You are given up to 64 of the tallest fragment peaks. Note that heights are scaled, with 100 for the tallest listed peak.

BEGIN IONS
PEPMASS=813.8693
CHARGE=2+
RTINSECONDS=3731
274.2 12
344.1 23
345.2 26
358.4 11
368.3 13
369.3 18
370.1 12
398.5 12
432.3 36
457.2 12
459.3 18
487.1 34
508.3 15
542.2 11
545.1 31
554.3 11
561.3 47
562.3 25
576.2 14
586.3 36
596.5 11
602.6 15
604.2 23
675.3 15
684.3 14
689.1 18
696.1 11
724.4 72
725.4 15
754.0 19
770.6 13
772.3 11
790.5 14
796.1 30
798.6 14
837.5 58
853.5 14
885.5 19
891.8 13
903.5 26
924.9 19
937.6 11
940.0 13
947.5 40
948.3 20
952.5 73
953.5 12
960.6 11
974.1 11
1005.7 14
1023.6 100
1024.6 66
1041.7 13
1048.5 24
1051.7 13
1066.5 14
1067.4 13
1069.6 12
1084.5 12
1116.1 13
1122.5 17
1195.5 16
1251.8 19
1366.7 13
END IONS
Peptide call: EMDEVADLYESAVR
Probability: 99%
Alternatives: -
Modified residues: none
Formula: C68H107N17O27S
Calculated mass: 1625.7243 Da
Protein match: biotin carboxylase (H641_06855, U1F989)
Precursor neutral mass: 1625.724 Da
Residues the ladder does not order: E1-M2, E4-V5, V13-R14
Peak assignments: y2 274.2 | y3 345.2 | y4 432.3 | b4-H2O 487.1 | y5 561.3 | b5-H2O 586.3 | b5 604.2 | b6 675.3 | y6 724.4 | y6 iso1 725.4 | b7-H2O 772.3 | b7 790.5 | y7 837.5 | b8-H2O 885.5 | b8 903.5 | y8 952.5 | y8 iso1 953.5 | y9 1023.6 | y9 iso1 1024.6 | b9-H2O 1048.5 | b9 1066.5 | b10 1195.5 | y11 1251.8 | y12 1366.7

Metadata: Sample source (organism): Cutibacterium granulosum DSM 20700. The proteins had been digested by trypsin. Run on Orbitrap Fusion Lumos, fragmented with CID. The fragment scans are low resolution (about ±0.5 m/z).